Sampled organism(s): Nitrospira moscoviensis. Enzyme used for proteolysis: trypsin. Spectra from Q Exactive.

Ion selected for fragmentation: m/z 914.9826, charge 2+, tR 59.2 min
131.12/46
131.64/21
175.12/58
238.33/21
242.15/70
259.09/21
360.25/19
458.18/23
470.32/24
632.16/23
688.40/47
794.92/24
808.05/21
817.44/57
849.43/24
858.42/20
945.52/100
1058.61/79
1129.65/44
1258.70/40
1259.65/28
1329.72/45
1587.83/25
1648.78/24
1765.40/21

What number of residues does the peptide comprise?
The peptide has 16 residues.

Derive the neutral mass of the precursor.
In daltons, 1827.951, from (m/z − 1.00728) × 2.

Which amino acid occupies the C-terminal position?
R, arginine.

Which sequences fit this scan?
LQEEAEAIKESALLER [confident, 99%]

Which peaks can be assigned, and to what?
175.12 = y1; 242.15 = b2; 259.09 = int(EE); 458.18 = int(QEEA); 688.40 = y6; 817.44 = y7; 849.43 = y15-H2O++; 945.52 = y8; 1058.61 = y9; 1129.65 = y10; 1258.70 = y11; 1329.72 = y12; 1587.83 = y14

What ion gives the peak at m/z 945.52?
m/z: 945.52 | Ion: y8 | Description: the last 8 residues (KESALLER), charge 1+

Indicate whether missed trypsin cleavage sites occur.
Cleavage was missed after K9, for a total of 1.